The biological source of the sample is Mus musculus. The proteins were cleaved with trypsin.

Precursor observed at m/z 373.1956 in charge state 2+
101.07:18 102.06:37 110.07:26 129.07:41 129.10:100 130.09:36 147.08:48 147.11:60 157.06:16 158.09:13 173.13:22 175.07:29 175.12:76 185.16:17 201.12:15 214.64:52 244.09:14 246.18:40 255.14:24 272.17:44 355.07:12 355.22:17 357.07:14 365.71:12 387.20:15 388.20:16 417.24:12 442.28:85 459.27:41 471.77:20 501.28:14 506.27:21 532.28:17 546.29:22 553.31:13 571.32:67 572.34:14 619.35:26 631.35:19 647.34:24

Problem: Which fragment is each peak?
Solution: 175.12 is y1 +R; 272.17 is y2 +P; 442.28 is y4 +GI; 571.32 is y5 +E; 175.07 is b2 +SS; 158.09 is y1-NH3; 255.14 is y2-NH3; 553.31 is y5-H2O; 157.06 is b2-H2O; 147.08 is a2; 102.06 is imm(E)

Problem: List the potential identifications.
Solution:
  SSEGIPR: confident

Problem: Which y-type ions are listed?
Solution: y1, y2, y4 and y5.